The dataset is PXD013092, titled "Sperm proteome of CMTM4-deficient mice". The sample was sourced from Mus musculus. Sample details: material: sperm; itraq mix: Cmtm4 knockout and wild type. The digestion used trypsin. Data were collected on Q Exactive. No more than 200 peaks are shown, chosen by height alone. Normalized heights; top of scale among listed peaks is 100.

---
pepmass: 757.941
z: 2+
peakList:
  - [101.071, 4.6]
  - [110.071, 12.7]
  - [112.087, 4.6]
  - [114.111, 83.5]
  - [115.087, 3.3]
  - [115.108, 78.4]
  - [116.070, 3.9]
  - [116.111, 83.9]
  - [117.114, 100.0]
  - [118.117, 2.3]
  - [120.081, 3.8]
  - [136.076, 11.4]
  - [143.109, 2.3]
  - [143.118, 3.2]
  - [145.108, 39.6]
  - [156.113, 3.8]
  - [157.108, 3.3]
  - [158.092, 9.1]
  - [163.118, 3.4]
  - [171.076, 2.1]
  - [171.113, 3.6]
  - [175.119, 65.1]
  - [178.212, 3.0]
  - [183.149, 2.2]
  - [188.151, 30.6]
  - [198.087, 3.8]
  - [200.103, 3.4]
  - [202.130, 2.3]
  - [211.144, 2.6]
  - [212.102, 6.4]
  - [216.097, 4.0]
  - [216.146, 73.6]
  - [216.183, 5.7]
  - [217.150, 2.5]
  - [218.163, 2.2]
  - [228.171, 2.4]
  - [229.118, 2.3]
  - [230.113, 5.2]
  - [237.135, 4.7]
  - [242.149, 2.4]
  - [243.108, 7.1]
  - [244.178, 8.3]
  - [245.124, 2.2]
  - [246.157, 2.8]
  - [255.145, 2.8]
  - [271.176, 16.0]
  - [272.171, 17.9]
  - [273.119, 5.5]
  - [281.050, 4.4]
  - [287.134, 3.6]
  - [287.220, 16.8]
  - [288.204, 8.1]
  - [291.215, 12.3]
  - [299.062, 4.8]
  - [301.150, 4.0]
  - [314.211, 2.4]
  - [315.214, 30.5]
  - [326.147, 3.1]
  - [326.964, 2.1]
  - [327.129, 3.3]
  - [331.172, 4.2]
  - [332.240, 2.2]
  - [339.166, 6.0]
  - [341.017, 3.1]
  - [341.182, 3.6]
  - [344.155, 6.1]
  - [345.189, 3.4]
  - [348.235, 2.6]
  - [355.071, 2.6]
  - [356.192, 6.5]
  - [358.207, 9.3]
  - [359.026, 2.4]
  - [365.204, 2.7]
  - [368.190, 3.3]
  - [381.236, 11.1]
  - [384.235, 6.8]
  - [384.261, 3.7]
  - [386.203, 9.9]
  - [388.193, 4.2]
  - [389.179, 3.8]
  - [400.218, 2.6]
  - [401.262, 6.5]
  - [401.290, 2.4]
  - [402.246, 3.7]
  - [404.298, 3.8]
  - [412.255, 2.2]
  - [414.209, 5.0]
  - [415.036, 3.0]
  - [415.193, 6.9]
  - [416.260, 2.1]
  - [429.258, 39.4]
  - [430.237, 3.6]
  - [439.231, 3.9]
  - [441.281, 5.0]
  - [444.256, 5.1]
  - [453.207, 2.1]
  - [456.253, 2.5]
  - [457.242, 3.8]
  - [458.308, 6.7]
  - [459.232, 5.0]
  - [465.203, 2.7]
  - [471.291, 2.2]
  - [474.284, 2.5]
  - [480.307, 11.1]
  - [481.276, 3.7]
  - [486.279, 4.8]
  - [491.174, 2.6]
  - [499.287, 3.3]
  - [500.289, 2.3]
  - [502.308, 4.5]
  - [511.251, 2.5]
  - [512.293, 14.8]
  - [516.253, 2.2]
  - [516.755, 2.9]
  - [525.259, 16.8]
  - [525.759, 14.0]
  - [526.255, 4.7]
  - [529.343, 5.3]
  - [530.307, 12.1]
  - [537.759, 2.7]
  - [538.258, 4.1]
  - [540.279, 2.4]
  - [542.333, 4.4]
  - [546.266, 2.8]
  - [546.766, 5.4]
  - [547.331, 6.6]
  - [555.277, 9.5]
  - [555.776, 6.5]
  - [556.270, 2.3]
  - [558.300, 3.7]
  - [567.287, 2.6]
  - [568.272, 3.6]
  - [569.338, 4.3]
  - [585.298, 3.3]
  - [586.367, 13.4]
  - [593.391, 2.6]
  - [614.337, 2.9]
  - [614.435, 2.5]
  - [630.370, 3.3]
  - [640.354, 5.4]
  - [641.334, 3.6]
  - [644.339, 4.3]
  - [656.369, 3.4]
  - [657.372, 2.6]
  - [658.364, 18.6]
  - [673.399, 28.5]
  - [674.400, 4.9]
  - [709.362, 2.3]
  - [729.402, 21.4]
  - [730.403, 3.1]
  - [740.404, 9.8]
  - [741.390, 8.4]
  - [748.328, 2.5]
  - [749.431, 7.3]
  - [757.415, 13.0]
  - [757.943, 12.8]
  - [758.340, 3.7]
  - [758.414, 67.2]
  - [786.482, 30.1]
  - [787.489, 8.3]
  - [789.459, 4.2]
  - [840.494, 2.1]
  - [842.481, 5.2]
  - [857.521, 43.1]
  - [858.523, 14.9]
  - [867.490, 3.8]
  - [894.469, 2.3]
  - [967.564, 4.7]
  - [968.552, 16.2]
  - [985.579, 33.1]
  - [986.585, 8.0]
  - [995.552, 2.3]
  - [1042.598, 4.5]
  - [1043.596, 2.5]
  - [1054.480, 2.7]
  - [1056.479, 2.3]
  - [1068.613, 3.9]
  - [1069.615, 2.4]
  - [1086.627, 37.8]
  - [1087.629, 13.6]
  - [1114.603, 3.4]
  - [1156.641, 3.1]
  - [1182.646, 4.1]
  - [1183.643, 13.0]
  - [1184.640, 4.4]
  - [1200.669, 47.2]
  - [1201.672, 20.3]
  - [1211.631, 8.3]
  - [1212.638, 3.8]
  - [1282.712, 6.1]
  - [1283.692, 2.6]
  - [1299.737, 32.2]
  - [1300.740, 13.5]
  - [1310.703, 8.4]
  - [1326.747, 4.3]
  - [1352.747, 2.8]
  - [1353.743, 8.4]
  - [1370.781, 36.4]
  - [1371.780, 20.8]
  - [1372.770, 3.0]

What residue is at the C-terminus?
R, arginine.

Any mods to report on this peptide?
Yes, list an iTRAQ 4-plex tag on the N-terminus.

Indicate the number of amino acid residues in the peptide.
The peptide has 14 residues.

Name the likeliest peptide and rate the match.
[iTRAQ4plex]-AVNTQALSGAGILR
Assignment confidence: 99%
Other candidates: none close

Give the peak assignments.
ion	m/z
y1	175.119
y2	288.204
y3	401.290
y4	458.308
y5	529.343
y6	586.367
y7	673.399
y8	786.482
y9	857.521
y10	985.579
y11	1086.627
y12	1200.669
y13	1299.737
b1	216.146
b2	315.214
b3	429.258
b4	530.307
b5	658.364
b6	729.402
b7	842.481
b11	1114.603
y1-18	157.108
y1-17	158.092
y2-17	271.176
y3-17	384.261
y4-17	441.281
y6-17	569.338
y7-17	656.369
y9-17	840.494
y10-18	967.564
y10-17	968.552
y11-18	1068.613
y12-17	1183.643
y13-17	1282.712
b4-18	512.293
b5-18	640.354
b5-17	641.334
a1	188.151
a2	287.220
a3	401.262
a4	502.308
a5	630.370
prec-17^2+	749.431
prec^2+	757.943
internal GI-28	143.118
internal GI	171.113
internal NT-18	198.087
internal QA	200.103
internal TQ-18	212.102
internal NT	216.097
internal TQ	230.113
internal AGI	242.149
internal SGAG	273.119
internal TQA	301.150
internal NTQ-18	326.147
internal NTQ	344.155
internal QALS	400.218
internal NTQA	415.193
imm(Q)	101.071
imm(R-17)	112.087
intact tag	145.108
tag reporter	114.111
tag reporter	115.108
tag reporter	116.111
tag reporter	117.114
tag reporter isotope	118.117
b1 isotope	217.150
y7-17 isotope	657.372
y7 isotope	674.400
b6 isotope	730.403
y8 isotope	787.489
y9 isotope	858.523
y10 isotope	986.585
y11-18 isotope	1069.615
y11 isotope	1087.629
y12-17 isotope	1184.640
y12 isotope	1201.672
y13 isotope	1300.740